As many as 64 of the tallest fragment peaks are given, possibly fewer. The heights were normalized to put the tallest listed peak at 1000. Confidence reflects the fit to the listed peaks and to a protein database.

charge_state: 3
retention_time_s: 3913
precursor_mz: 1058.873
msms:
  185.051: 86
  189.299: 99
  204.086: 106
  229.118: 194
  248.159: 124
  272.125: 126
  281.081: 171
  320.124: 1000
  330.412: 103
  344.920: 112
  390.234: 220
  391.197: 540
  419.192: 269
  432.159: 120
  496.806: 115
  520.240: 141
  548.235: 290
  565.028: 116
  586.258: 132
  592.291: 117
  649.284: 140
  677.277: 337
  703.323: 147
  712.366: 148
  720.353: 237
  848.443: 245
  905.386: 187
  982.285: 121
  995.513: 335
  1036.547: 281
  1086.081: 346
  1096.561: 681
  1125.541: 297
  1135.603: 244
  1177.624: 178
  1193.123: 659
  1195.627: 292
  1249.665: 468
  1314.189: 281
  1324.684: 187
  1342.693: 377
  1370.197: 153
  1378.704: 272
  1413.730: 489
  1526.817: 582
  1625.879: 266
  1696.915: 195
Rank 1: FGDVEEIDVVC[Carbamidomethyl]SKAVLAFVTFKQSDAATK
Estimated confidence: very high, 99%
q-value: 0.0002
From protein: DNA-binding protein modulo (mod, P13469)
Protein positions: 365-393
Taxon: Drosophila melanogaster
Precursor neutral mass: 3173.597 Da
Residues the ladder does not order: F1-D3, C11-K13, S24-D25, T28-K29
Peaks accounted for:
ion	m/z
internal VE	229.118
y(2)	248.159
internal GDV	272.125
b(3)	320.124
y(4)	390.234
a(4)	391.197
b(4)	419.192
a(5)	520.240
b(5)	548.235
y(6)	592.291
a(6)	649.284
b(6)	677.277
y(7)-NH3	703.323
y(7)	720.353
y(8)	848.443
b(8)	905.386
y(9)	995.513
y(19)++	1036.547
y(20)++	1086.081
y(10)	1096.561
y(21)++	1135.603
y(11)-H2O	1177.624
y(22)++	1193.123
y(11)	1195.627
y(23)++	1249.665
y(24)++	1314.189
y(12)-H2O	1324.684
y(12)	1342.693
y(25)-NH3++	1370.197
y(25)++	1378.704
y(13)	1413.730
y(14)	1526.817
y(15)	1625.879
y(16)	1696.915

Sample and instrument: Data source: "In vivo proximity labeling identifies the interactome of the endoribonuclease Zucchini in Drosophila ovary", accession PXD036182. This sample is of Drosophila melanogaster origin. Recorded for this sample: material: ovary; extract: streptavidin-enriched biotinylated peptides. Enzyme used for proteolysis: trypsin. Precursors were fragmented using HCD; instrument: Orbitrap Eclipse.